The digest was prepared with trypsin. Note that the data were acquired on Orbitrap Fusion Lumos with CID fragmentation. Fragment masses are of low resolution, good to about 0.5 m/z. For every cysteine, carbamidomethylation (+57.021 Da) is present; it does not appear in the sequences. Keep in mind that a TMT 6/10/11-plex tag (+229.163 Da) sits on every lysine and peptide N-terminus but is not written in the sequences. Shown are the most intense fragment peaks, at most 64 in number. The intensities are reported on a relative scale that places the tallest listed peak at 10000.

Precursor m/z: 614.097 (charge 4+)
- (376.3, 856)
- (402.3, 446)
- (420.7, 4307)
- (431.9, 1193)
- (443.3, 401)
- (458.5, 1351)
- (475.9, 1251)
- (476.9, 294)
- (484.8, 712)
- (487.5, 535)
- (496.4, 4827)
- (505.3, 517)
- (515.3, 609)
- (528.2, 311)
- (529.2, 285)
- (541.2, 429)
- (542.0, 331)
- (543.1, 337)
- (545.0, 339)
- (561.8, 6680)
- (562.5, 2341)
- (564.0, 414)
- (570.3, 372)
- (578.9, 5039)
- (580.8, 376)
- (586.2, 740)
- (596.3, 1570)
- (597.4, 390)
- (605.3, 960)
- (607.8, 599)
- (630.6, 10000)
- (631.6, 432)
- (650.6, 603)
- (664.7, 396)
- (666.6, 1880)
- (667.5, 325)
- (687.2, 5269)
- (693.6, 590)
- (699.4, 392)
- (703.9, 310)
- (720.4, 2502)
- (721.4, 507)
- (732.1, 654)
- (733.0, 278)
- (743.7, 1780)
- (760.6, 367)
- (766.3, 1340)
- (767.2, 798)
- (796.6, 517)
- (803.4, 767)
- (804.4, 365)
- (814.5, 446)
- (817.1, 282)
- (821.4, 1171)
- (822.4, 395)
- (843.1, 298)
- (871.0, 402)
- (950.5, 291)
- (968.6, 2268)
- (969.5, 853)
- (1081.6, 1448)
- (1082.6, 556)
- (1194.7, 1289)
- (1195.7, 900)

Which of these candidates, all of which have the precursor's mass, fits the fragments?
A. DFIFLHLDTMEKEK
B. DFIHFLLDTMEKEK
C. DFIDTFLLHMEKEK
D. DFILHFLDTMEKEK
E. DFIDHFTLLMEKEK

Pick C, DFIDTFLLHMEKEK. Totals of matched b and y ions: 13 for A, 13 for B, 25 for C, 14 for D and 14 for E.

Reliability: 99%
Matched peaks: {"376.3": "y1+", "505.3": "y2+", "431.9": "y3++", "561.8": "y5++", "630.6": "y6++", "687.2": "y7++", "458.5": "y7+++", "743.7": "y8++", "817.1": "y9++", "578.9": "y10+++", "605.3": "b3+", "720.4": "b4+", "821.4": "b5+", "968.6": "b6+", "1081.6": "b7+", "1194.7": "b8+", "666.6": "b9++", "732.1": "b10++", "803.4": "b5-H2O+", "950.5": "b6-H2O+", "496.4": "y4++ or y8+++", "721.4": "b4+ 13C", "804.4": "b5-H2O+ 13C", "822.4": "b5+ 13C", "969.5": "b6+ 13C", "1082.6": "b7+ 13C", "1195.7": "b8+ 13C"}